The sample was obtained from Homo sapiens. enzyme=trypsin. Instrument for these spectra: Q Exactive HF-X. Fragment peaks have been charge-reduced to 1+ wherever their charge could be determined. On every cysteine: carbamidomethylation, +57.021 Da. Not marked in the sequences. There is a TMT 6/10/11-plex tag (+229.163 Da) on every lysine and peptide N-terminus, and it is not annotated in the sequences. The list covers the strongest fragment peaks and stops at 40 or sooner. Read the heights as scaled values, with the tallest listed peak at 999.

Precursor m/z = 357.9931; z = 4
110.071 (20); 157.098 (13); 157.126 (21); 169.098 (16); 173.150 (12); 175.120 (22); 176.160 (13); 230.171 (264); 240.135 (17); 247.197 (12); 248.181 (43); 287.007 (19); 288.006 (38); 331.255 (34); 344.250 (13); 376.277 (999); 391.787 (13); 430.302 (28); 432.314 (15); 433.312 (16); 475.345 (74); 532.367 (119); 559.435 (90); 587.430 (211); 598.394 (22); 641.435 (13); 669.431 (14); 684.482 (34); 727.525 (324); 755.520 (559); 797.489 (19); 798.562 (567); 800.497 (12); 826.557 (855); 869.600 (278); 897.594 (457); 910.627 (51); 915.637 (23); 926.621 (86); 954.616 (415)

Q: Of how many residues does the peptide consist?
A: 8 residues in total.

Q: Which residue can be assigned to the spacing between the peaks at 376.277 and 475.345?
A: Measured gap 99.068 versus residue mass 99.068: a match to valine (V).

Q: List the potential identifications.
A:
1. KPAAAGVK (confidence 0.99)

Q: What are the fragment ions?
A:
int(GV): 157.098
int(PA): 169.098
whole tag: 230.171
int(PAA): 240.135
y1: 376.277
y2: 475.345
y3: 532.367
a1: 559.435
b1: 587.430
b2: 684.482
a3: 727.525
b3: 755.520
a4: 798.562
b4: 826.557
a5: 869.600
b5: 897.594
a6: 926.621
b6: 954.616

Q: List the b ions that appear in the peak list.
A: b1, b2, b3, b4, b5 and b6.

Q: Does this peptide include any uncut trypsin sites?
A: Missed cleavages: none.

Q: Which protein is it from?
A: Histone H1.5 (H1-5, P16401), residues 161 to 168.